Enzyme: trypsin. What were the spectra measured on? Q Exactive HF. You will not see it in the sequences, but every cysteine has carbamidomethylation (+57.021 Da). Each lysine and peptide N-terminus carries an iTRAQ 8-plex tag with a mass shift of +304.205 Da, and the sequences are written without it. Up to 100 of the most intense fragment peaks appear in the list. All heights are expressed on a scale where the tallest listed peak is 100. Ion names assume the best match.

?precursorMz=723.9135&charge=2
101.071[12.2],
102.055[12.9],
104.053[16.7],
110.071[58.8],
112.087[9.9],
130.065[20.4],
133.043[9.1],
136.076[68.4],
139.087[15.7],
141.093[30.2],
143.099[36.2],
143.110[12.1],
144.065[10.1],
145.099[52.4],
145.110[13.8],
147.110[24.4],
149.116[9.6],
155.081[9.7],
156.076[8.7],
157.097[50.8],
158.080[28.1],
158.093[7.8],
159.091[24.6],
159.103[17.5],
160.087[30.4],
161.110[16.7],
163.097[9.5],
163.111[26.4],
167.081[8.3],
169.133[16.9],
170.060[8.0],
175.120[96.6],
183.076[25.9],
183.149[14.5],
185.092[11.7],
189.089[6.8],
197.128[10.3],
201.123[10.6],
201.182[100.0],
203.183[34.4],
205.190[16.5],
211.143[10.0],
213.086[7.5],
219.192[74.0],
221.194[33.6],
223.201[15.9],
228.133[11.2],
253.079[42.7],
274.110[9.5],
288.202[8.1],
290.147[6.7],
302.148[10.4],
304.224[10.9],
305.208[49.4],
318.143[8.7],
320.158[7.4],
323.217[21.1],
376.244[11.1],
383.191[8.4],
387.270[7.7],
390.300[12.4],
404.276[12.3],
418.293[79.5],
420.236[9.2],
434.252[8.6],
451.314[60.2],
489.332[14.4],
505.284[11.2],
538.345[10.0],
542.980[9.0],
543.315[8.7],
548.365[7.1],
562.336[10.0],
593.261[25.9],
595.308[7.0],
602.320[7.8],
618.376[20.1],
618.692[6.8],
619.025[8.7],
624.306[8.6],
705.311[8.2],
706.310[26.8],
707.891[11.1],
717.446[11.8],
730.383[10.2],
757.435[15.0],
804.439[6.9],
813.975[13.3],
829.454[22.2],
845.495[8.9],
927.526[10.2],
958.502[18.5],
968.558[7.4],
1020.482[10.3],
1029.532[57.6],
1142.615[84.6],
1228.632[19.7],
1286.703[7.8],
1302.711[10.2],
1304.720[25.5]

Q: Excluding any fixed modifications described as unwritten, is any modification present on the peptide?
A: No, none.

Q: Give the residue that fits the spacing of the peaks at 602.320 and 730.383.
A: The gap is 128.063, which matches glutamine (Q), residue mass 128.059.

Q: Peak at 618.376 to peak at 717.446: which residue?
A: A gap of 99.070 fits valine (V), residue mass 99.068.

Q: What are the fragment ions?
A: 175.120 -> y1 +R, 290.147 -> y2 +D, 602.320 -> y5 +AQL, 730.383 -> y6 +Q, 829.454 -> y7 +V, 958.502 -> y8 +E, 1029.532 -> y9 +A, 418.293 -> b1 +L, 489.332 -> b2 +A, 618.376 -> b3 +E, 717.446 -> b4 +V, 845.495 -> b5 +Q, 158.093 -> y1-NH3, 390.300 -> a1, 101.071 -> imm(Q), 102.055 -> imm(E), 112.087 -> imm(R-NH3)

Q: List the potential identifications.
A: LAEVQAQLDR
Match confidence: 0.99
Other possibilities: none

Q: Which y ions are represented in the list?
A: y1, y2, y5, y6, y7, y8 and y9.

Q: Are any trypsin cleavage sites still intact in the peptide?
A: None were missed.